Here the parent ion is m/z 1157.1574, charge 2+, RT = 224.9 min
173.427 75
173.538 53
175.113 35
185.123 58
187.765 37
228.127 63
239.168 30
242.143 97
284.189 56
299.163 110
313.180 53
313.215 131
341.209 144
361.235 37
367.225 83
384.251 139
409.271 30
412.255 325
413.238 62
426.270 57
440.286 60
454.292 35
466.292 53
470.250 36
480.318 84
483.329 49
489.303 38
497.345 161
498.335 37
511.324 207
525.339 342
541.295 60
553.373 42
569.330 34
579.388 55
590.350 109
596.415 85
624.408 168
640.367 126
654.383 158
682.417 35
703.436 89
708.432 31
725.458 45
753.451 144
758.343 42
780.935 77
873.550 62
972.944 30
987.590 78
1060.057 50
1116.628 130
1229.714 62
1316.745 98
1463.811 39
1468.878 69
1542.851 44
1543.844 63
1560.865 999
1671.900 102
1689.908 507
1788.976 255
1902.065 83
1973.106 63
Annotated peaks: none made
Potential peptides: unassigned

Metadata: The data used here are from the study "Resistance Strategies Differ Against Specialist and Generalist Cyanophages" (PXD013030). The sample: organism: Synechococcus; treatment: cyanophage infection. The protein sample was treated with trypsin for digestion. Instrument and fragmentation method: Q Exactive, HCD.